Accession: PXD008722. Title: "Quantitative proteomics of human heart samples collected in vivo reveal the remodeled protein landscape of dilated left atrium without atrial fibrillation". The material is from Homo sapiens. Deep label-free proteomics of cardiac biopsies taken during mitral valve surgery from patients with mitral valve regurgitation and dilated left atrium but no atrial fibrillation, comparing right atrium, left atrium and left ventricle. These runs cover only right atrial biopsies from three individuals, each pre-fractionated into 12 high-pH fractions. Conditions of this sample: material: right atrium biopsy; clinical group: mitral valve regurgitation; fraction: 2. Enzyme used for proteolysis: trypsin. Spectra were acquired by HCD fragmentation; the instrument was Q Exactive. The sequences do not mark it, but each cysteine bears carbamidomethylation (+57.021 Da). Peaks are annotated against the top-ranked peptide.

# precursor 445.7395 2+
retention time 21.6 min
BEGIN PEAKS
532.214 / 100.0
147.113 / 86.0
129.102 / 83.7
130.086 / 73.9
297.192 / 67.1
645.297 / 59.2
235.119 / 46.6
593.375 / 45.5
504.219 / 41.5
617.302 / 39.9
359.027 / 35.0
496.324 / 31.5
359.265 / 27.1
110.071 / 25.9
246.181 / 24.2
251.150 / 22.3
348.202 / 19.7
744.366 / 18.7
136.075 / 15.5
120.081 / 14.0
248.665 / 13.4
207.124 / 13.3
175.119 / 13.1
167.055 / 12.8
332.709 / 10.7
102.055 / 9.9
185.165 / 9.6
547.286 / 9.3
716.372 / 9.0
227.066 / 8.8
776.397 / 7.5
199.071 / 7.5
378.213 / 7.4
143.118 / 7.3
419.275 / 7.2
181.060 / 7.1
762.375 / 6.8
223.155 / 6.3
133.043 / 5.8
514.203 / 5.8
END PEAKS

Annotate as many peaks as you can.
147.113 y1 +K | 246.181 y2 +V | 359.265 y3 +L | 496.324 y4 +H | 248.665 y4++ | 593.375 y5 +P | 297.192 y5++ | 332.709 y6++ +A | 227.066 b2 +[Gln->pyro-Glu]-QD | 532.214 b5 +APH | 645.297 b6 +L | 744.366 b7 +V | 129.102 y1-H2O | 130.086 y1-NH3 | 514.203 b5-H2O | 199.071 a2 | 504.219 a5 | 617.302 a6 | 716.372 a7 | 207.124 internal PH-CO | 223.155 internal HL-CO | 235.119 internal PH | 251.150 internal HL | 348.202 internal PHL | 110.071 immonium H

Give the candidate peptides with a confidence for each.
[Gln->pyro-Glu]-QDAPHLVK
Conf.: secure

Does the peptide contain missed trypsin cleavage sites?
Missed cleavages: none.